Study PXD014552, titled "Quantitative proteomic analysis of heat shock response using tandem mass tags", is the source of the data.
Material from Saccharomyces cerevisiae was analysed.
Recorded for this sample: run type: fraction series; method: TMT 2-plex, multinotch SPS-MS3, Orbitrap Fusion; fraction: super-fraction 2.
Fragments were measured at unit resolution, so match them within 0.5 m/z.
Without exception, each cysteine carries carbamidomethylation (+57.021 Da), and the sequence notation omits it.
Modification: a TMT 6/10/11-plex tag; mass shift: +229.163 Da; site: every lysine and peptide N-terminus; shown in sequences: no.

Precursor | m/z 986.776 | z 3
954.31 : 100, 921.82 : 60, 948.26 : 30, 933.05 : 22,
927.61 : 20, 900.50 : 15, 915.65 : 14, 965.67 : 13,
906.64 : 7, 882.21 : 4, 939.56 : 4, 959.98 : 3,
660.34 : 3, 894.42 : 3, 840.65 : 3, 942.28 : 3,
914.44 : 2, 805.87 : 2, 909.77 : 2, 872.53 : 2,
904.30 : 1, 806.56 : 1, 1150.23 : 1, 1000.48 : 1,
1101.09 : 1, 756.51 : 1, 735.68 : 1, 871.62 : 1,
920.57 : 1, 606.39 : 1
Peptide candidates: unidentified
Neutral mass: 2957.306 Da